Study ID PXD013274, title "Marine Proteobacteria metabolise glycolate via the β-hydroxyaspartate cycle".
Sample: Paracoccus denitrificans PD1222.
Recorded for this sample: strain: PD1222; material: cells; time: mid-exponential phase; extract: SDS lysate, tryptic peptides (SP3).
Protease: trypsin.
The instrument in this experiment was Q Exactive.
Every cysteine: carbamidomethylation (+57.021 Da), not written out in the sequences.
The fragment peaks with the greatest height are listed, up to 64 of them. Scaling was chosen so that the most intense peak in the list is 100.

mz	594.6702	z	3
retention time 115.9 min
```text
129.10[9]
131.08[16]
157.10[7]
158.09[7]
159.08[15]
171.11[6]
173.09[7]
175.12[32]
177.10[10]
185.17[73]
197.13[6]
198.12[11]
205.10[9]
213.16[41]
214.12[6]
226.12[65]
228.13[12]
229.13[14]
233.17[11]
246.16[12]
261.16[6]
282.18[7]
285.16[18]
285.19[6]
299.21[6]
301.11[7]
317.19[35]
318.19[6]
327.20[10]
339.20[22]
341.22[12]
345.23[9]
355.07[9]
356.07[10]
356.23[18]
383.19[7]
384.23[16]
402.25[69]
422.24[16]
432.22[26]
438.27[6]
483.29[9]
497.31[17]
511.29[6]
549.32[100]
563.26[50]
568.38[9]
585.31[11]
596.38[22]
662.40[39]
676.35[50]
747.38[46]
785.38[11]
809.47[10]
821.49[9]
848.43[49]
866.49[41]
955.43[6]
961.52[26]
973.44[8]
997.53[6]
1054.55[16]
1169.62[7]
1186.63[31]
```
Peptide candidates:
1. IVAGVGVPQLTAIMDAAR 99%
PTMs: none
Formula: C78H136N22O23S
Monoisotopic mass: 1780.9869 Da
Explained intensity: 60%
Organism: Paracoccus denitrificans
Order taken from the database: I1-V2, A3-G4, V5-G6, P8-Q9
Matched peaks: 129.10 -> int(GV-CO), 157.10 -> int(GV), 158.09 -> y1-NH3, 171.11 -> int(VA), 173.09 -> int(TA), 175.12 -> y1, 185.17 -> a2, 197.13 -> int(VP), 198.12 -> int(PQ-CO), 213.16 -> b2, 214.12 -> int(GVG), 226.12 -> int(PQ), 228.13 -> int(VAG), 229.13 -> y2-NH3, 246.16 -> y2, 285.16 -> int(AGVG), 317.19 -> y3, 327.20 -> int(VAGV), 339.20 -> int(PQL), 341.22 -> b4, 432.22 -> y4, 438.27 -> int(VPQL), 497.31 -> b6, 511.29 -> int(PQLTA), 563.26 -> y5, 568.38 -> a7, 585.31 -> y11-NH3++, 596.38 -> b7, 676.35 -> y6, 747.38 -> y7, 821.49 -> b9, 848.43 -> y8, 961.52 -> y9, 1186.63 -> y11
Probable co-eluting peptide: SALGGVDQGMGFLFGVAR, charge 3, m/z 594.64; its peaks: 159.08 -> b2, 345.23 -> y3, 402.25 -> y4, 549.32 -> y5, 662.40 -> y6, 785.38 -> b9, 809.47 -> y7, 866.49 -> y8, 973.44 -> b11, 997.53 -> y9, 1054.55 -> y10